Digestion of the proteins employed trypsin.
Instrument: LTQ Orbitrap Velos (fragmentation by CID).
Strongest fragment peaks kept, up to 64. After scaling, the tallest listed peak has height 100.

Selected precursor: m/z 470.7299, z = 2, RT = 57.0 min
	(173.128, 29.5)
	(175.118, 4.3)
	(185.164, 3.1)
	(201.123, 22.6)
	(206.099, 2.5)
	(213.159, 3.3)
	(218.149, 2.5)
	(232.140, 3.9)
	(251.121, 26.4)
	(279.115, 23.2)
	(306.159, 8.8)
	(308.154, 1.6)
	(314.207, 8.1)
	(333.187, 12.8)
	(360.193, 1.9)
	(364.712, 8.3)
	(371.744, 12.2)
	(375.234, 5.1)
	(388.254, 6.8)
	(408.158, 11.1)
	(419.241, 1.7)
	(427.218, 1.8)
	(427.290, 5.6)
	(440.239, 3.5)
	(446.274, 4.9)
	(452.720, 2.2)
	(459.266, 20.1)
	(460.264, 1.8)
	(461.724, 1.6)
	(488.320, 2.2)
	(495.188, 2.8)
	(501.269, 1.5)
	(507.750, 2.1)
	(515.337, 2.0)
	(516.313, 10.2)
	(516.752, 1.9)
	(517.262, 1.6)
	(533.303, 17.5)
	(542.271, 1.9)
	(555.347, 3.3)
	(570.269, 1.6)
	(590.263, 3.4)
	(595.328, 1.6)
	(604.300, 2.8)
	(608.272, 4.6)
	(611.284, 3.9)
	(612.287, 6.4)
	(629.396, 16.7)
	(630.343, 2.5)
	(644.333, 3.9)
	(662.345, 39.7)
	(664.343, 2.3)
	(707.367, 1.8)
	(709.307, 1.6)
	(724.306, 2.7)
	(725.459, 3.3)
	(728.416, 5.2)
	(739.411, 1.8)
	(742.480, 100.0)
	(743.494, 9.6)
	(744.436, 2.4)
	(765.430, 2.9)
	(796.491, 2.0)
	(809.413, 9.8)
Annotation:
175.118,y1 +R
232.140,y2 +G
333.187,y3 +T
446.274,y4 +L
533.303,y5 +S
662.345,y6 +E
809.413,y7 +F
279.115,b2 +MF
408.158,b3 +E
495.188,b4 +S
608.272,b5 +L
644.333,y6-H2O
590.263,b5-H2O
251.121,a2
461.724,p-H2O++
Top candidate: MFESLTGR, very strong
Modified residues: none
Elemental formula: C40H65N11O13S
Calculated mass: 939.4484 Da
Mass error: -3.4 ppm
Share of listed intensity explained: 33%
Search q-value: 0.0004
Order not shown by the fragments: none